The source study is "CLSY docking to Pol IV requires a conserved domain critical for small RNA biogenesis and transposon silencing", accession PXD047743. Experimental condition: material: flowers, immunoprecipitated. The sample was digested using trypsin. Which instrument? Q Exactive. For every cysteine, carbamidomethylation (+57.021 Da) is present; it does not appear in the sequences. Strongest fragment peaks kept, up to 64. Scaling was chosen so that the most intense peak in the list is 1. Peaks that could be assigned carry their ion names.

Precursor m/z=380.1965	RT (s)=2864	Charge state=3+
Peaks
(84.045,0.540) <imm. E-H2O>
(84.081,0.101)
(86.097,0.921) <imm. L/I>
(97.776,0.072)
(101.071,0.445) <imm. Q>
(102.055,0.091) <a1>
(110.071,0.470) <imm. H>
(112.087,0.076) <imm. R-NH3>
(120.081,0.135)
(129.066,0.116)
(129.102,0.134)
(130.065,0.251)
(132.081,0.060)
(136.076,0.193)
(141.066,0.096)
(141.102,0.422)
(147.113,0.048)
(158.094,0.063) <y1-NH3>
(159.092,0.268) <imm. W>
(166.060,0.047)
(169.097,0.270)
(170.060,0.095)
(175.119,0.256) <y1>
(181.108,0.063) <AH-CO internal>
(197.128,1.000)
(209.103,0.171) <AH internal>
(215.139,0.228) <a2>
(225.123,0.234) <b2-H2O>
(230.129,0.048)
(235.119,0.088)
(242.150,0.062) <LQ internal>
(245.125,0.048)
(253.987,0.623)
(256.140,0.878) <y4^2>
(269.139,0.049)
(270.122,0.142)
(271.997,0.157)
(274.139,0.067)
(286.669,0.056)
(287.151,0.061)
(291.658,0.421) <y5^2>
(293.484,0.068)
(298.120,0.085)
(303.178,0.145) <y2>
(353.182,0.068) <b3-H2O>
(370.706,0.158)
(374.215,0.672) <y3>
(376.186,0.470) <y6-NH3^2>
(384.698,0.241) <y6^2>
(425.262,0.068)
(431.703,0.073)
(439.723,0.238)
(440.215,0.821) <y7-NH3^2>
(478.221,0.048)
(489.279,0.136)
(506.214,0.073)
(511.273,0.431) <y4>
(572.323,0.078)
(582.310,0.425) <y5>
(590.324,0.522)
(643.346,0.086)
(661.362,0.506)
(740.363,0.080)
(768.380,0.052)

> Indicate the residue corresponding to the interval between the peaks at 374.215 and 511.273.
Observed 137.058, residue mass 137.059, matched to histidine (H).

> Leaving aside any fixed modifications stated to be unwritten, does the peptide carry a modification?
No, nothing to report.

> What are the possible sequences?
1. ELQWAHAQR [99%]

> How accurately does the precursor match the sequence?
Calculated m/z 380.1966 implies an error of -0.2 ppm.